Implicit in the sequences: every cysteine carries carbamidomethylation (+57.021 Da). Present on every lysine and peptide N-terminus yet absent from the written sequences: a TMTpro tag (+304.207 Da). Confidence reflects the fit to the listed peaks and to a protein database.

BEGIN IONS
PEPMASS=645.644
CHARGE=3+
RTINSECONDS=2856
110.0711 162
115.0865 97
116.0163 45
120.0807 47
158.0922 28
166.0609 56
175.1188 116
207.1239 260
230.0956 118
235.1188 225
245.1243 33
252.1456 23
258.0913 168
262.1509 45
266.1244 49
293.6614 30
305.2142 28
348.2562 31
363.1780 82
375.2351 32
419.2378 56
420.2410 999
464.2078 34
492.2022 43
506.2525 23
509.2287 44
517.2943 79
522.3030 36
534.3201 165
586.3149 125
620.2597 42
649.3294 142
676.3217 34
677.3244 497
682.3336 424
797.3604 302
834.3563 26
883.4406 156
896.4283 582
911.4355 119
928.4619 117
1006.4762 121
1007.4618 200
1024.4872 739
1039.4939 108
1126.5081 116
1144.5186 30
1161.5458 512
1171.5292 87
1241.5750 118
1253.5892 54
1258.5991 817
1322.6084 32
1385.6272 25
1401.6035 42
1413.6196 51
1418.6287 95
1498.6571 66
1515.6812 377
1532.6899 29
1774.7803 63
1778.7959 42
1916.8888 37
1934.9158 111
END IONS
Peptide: DPCPHQVDCFLSR
Confidence: 0.99
Mods: only the fixed ones
Intensity explained: 86%
Bonds covered: 12 of 12
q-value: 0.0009
Protein's organism: Rattus norvegicus
Measured neutral mass: 1933.910 Da
Fragment matches: 110.0711 = immonium H; 120.0807 = immonium F; 158.0922 = y(1)-NH3; 175.1188 = y(1); 207.1239 = internal PH-CO; 230.0956 = internal PC-CO; 235.1188 = internal PH; 245.1243 = y(2)-NH3; 258.0913 = internal PC; 262.1509 = y(2); 266.1244 = internal HQ; 305.2142 = intact tag; 363.1780 = internal PHQ; 375.2351 = y(3); 420.2410 = b(1); 492.2022 = internal PCPH; 517.2943 = b(2); 522.3030 = y(4); 620.2597 = internal PCPHQ; 649.3294 = a(3); 677.3244 = b(3); 682.3336 = y(5); 797.3604 = y(6); 883.4406 = a(5); 896.4283 = y(7); 911.4355 = b(5); 1006.4762 = y(8)-H2O; 1007.4618 = y(8)-NH3; 1024.4872 = y(8); 1039.4939 = b(6); 1144.5186 = y(9)-NH3; 1161.5458 = y(9); 1241.5750 = y(10)-NH3; 1253.5892 = b(8); 1258.5991 = y(10); 1385.6272 = a(9); 1401.6035 = y(11)-NH3; 1413.6196 = b(9); 1418.6287 = y(11); 1498.6571 = y(12)-NH3; 1515.6812 = y(12); 1934.9158 = precursor

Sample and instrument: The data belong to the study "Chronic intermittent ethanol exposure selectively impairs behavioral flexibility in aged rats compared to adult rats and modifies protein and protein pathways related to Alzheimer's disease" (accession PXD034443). The sample was obtained from Rattus norvegicus. Proteolytic enzyme: trypsin. Spectra were acquired on Q Exactive HF.